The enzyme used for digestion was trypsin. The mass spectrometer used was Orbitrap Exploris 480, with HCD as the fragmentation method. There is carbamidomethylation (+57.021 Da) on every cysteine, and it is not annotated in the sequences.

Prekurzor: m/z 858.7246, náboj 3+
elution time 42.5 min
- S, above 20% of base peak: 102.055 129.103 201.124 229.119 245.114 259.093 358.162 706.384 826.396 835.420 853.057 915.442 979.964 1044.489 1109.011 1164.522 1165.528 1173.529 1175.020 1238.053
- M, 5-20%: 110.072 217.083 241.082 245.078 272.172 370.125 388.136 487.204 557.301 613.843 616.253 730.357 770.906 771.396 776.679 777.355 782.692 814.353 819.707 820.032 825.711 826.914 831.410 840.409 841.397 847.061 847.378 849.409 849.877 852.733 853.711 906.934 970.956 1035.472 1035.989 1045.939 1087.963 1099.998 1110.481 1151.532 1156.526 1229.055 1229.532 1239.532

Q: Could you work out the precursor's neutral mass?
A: 2573.152 Da. Working: subtract the proton mass 1.00728 from the m/z, then multiply by 3.

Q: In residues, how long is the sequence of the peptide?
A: 21 residues in total.

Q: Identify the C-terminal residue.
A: Glutamate (E)

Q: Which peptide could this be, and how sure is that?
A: VEEEEECEEGQIPRPRPQHPE (0.99)

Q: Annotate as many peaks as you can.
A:
245.114 y2
557.301 y9^2
613.843 y10^2
706.384 y12^2
770.906 y13^2
835.420 y14^2
915.442 y15^2
979.964 y16^2
1044.489 y17^2
1109.011 y18^2
1173.529 y19^2
782.692 y19^3
1238.053 y20^2
229.119 b2
358.162 b3
487.204 b4
616.253 b5
1165.528 b19^2
826.914 y14-17^2
906.934 y15-17^2
970.956 y16-18^2
1035.472 y17-18^2
1099.998 y18-18^2
1164.522 y19-18^2
1229.055 y20-18^2
1229.532 y20-17^2
1156.526 b19-18^2
201.124 a2
853.057 precursor-17^3
241.082 internal-EE-18
259.093 internal-EE
370.125 internal-EEE-18
388.136 internal-EEE
102.055 imm(E)
110.072 imm(H)